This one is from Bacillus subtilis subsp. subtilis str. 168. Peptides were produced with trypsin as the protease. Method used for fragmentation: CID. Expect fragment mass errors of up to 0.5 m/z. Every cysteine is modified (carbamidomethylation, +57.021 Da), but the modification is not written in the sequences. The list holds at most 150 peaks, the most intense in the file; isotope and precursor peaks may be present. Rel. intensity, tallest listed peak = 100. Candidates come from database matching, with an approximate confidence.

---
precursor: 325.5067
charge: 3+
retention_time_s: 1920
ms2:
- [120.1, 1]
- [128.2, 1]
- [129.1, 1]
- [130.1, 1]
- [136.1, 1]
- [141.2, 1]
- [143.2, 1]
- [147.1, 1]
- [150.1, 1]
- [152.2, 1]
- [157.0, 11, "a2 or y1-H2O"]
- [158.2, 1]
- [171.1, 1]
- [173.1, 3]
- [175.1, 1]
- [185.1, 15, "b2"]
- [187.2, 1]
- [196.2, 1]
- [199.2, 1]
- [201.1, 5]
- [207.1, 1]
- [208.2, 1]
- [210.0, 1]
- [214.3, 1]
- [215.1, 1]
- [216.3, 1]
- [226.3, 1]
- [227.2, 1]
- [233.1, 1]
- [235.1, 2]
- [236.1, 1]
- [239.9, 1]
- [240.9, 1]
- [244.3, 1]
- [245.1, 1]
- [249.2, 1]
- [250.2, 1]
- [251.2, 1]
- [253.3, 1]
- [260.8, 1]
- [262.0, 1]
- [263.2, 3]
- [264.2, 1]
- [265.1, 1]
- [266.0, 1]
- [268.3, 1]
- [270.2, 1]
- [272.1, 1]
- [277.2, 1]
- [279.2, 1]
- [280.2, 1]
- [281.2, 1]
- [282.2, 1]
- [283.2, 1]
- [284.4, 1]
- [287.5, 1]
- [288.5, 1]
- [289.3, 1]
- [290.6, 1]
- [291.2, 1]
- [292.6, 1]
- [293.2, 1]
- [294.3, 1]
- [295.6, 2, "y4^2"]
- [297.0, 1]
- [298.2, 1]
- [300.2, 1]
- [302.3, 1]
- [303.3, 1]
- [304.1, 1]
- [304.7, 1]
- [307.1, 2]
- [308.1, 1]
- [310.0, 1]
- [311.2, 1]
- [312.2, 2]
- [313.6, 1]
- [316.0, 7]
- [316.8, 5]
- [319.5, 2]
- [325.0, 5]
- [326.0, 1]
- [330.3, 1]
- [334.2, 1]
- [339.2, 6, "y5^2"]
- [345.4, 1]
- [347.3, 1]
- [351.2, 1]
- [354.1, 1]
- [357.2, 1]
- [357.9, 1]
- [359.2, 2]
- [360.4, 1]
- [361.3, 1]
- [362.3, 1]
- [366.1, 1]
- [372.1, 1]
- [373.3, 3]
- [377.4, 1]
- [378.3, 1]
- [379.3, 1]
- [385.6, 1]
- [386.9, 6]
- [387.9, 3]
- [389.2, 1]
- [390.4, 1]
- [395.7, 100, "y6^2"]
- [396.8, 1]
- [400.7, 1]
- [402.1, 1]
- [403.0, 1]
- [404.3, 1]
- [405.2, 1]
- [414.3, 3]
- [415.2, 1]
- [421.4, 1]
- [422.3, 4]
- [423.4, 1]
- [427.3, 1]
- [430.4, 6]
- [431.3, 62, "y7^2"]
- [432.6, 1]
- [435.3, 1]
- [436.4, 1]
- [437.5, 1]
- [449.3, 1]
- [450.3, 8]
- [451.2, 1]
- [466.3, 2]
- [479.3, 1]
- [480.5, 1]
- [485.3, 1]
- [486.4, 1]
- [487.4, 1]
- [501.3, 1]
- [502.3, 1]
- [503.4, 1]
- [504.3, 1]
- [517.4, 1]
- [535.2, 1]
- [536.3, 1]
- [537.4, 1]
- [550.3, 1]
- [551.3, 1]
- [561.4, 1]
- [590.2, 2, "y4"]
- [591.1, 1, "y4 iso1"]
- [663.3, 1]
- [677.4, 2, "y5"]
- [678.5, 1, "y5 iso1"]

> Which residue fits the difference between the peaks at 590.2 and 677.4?
Taking the difference yields 87.2, in agreement with serine (S), residue mass 87.0.

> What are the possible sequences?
{"IALSYDHR": "99%"}

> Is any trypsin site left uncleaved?
Count: 0.

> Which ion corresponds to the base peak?
At m/z 395.7 the ion is y6^2, which denotes the last 6 residues (LSYDHR), charge 2+.

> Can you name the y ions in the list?
y4, y5, y6 and y7.